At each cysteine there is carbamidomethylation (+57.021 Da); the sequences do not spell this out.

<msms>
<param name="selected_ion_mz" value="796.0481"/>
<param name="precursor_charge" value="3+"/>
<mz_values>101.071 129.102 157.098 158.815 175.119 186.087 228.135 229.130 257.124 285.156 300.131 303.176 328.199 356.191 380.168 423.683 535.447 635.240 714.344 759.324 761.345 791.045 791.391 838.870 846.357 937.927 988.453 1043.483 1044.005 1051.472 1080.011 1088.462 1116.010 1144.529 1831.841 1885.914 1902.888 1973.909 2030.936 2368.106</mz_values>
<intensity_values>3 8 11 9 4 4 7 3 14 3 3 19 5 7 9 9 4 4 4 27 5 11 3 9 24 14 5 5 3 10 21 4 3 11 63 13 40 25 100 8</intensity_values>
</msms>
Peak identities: 175.119 (y(1) +R); 303.176 (y(2) +Q); 759.324 (y(6)); 380.168 (y(6)^2+); 846.357 (y(7) +S); 423.683 (y(7)^2+); 1831.841 (y(15)); 1902.888 (y(16) +A); 1973.909 (y(17) +A); 2030.936 (y(18) +G); 1051.472 (y(19)^2+ +A); 1080.011 (y(20)^2+ +G); 157.098 (b(2) +VG); 228.135 (b(3) +A); 285.156 (b(4) +G); 356.191 (b(5) +A); 714.344 (b(15)^2+); 129.102 (a(2)); 328.199 (a(5)); 186.087 (internal GAG); 257.124 (internal GAGA); 101.071 (imm. Q)
Best hit: VGAGAGAAPFREVDEISPEDDQR (99%)
Backbone bonds with an ion: 12 of 22; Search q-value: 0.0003; From protein: RNA-binding protein 15 (RBM15, Q96T37); Precursor neutral mass: 2385.122 Da

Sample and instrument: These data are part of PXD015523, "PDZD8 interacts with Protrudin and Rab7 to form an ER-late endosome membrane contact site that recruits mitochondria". The sample material stems from Homo sapiens. The protease here was trypsin. Source instrument: Q Exactive Plus. The software merged each recognised isotope cluster into one peak at charge 1.